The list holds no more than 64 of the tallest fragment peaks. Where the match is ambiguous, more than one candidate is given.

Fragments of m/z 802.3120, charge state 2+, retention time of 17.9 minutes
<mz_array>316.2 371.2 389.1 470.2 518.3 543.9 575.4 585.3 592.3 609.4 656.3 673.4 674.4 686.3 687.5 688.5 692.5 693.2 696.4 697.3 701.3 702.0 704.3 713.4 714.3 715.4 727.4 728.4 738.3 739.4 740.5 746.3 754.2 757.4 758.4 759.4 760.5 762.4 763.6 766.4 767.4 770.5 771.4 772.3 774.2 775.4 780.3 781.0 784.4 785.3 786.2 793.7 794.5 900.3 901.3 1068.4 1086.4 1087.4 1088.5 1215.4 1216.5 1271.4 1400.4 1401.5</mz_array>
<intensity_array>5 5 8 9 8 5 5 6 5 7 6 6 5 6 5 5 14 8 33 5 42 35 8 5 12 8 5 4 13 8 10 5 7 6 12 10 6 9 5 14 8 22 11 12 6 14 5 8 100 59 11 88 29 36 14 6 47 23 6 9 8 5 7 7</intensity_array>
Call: SDWEGEGEEDHEGK
Match confidence: 99%
Next best: nothing close
PTMs: none; Formula: C65H90N18O30; Calculated mass: 1602.6070 Da; Precursor error: +1.5 ppm; Bond coverage: 10 of 13; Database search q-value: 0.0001; Measured neutral mass: 1602.609 Da; Residues the ladder does not order: S1-D2, G7-E8, G13-K14
Peak labels:
p-H2O++ 793.7
y10 1086.4
y12++ 701.3
y8 900.3
y6-H2O 696.4
y10 13C 1087.4
y8 13C 901.3
y12-H2O++ 692.5
y6 714.3
y11 1215.4
y4 470.2
b4 518.3
b6 704.3
y11 13C 1216.5
b3 389.1
b12 1400.4
y5 585.3
b6-H2O 686.3
y10-H2O 1068.4
b5 575.4
b3-H2O 371.2
y10++ 543.9
b11 1271.4
y3-NH3 316.2

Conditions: Recorded for this sample: run type: standard; material: synthetic tryptic peptide pool. Mass spectrometer: Orbitrap Fusion ETD. Fragmentation method: CID. Fragment masses are of low resolution, good to about 0.5 m/z. These are synthetic peptides, not a digest.